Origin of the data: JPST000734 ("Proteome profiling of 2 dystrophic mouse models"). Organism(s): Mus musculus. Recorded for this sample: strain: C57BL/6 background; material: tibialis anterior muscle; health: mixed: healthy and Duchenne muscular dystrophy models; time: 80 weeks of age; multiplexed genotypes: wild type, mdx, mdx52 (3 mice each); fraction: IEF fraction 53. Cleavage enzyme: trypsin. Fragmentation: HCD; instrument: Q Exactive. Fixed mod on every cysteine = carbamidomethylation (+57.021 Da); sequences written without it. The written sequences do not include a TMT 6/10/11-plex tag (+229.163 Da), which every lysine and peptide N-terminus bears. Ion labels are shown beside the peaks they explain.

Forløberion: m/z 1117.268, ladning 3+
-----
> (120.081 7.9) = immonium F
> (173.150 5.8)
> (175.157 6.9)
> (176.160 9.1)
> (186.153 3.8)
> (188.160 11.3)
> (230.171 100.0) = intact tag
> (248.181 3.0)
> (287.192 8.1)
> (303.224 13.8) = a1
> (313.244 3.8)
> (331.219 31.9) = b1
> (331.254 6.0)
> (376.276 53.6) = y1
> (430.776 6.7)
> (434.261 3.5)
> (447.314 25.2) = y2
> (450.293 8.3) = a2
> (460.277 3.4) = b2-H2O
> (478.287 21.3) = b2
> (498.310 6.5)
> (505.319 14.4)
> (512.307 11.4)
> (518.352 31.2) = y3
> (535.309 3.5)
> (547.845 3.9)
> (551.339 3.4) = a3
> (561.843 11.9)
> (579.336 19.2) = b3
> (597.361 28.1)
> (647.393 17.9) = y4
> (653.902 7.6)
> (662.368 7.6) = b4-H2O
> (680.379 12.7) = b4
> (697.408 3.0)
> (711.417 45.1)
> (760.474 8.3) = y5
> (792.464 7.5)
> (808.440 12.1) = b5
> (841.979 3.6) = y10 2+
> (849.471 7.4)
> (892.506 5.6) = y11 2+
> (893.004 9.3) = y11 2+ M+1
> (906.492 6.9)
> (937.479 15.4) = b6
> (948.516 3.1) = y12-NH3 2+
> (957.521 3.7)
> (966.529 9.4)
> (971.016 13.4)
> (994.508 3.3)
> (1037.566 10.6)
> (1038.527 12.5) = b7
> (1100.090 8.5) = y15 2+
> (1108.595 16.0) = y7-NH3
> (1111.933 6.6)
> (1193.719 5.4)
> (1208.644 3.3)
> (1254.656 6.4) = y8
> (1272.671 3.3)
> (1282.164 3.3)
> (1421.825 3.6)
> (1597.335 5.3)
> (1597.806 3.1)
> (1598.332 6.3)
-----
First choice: TFTTQETITNAETAKEW(diox)FLEAAK, 0.85
Explained intensity: 60%
Backbone bonds with an ion: 16 of 22
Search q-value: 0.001
Neutral mass: 3348.782 Da
Residues the ladder does not order: T9-E12, A14-K15, E16-F18